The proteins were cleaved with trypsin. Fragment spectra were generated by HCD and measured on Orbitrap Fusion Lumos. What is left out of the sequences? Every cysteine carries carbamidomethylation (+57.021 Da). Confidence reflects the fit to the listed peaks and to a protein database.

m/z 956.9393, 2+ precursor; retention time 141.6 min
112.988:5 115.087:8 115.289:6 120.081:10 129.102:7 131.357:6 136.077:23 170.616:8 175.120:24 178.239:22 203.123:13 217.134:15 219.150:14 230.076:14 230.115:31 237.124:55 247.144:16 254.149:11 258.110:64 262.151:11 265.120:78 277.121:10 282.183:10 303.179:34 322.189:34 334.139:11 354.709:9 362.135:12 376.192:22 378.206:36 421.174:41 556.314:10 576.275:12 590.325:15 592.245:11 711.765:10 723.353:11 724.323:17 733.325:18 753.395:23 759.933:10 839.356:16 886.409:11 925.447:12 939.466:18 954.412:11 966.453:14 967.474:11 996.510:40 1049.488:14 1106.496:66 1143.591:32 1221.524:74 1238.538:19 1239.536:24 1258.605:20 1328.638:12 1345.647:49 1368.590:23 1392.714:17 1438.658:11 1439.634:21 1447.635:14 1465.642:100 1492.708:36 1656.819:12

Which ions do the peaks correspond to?
175.12  y1
303.18  y3
576.28  y6
723.35  y7
886.41  y8
1049.49  y9
1106.50  y10
265.12  b2
378.21  b3
1438.66  b12
1447.64  y13-NH3
724.32  y13-NH3++
237.12  a2
230.08  GDG internal
282.18  LAP internal
421.17  FTGD internal
120.08  imm F
136.08  imm Y

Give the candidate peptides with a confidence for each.
TYLAPFNGYYFTGDGAR (prob. 0.90)